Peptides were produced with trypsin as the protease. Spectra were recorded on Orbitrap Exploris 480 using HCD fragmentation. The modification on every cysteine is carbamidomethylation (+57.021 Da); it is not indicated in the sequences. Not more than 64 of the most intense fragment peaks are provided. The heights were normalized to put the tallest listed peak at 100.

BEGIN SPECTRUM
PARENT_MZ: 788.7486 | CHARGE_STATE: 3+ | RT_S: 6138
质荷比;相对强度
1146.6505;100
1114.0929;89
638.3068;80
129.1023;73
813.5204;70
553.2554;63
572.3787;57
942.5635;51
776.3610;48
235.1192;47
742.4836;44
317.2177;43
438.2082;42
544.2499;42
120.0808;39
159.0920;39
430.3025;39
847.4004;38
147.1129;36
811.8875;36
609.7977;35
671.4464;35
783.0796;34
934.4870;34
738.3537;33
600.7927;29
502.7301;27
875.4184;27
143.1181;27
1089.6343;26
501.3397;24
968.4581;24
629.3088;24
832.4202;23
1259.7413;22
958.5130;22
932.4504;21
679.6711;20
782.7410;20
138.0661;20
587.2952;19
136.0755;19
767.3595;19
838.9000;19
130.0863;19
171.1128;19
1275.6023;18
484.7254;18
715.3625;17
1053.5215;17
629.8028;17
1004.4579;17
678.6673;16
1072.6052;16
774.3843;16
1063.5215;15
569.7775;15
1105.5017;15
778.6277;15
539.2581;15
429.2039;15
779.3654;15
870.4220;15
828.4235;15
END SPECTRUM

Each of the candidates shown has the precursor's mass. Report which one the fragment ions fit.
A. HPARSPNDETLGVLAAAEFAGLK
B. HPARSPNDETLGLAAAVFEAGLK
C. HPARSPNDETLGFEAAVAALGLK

Pick C, HPARSPNDETLGFEAAVAALGLK. b and y ions matched to peaks: 16 for A, 16 for B and 27 for C.

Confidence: very high
Annotated peaks:
Imm-F 120.0808
y1-H2O 129.1023
y1-NH3 130.0863
int(LG-CO) 143.1181
y1 147.1129
int(LG) 171.1128
b2 235.1192
y3 317.2177
b8-H2O++ 429.2039
y4 430.3025
b8++ 438.2082
y5 501.3397
b9++ 502.7301
b10-H2O++ 544.2499
b10++ 553.2554
y6 572.3787
b11-H2O++ 600.7927
b11++ 609.7977
b6-NH3 629.3088
b12-NH3++ 629.8028
b12++ 638.3068
y7 671.4464
y8 742.4836
b14-H2O++ 767.3595
b14++ 776.3610
prec-H2O+++ 782.7410
prec-NH3+++ 783.0796
b15++ 811.8875
y9 813.5204
b16-NH3++ 838.9000
b16++ 847.4004
b8 875.4184
b18++ 932.4504
y10 942.5635
b9 1004.4579
y11-NH3 1072.6052
y11 1089.6343
b10 1105.5017
y22++ 1114.0929
y12 1146.6505
y13 1259.7413
b12 1275.6023